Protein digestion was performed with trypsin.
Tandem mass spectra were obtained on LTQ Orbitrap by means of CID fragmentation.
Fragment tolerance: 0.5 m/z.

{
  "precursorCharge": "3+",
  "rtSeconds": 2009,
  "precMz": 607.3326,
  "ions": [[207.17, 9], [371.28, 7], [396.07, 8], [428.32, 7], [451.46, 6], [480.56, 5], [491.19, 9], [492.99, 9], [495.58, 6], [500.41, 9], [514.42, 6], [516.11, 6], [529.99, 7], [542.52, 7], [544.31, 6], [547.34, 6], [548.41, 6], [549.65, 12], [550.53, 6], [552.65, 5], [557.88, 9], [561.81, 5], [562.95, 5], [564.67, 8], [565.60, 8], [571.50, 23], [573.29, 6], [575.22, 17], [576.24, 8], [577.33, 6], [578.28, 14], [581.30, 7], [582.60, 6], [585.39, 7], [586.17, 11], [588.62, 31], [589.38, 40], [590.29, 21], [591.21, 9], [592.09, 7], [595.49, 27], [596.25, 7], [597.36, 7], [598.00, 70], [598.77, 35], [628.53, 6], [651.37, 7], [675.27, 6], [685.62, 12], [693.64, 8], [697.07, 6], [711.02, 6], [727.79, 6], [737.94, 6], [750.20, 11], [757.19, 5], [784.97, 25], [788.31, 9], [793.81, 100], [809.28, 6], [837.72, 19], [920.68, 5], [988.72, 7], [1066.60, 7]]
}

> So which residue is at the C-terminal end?
Residue: lysine (K).

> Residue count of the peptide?
The peptide has 16 residues.

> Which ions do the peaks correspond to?
428.32	y4
693.64	y6
920.68	y8
685.62	y12^2
750.20	y13^2
793.81	y14^2
564.67	b10^2
628.53	b11^2
697.07	b12^2
837.72	b15^2
547.34	y5-18
589.38	b5-18
207.17	a2
500.41	b9^2 or y13^3

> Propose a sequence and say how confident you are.
SFSERPPVVQQHPIAK
Confidence: high

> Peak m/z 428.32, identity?
At m/z 428.32: y4, corresponding to the last 4 residues (PIAK), charge 1+.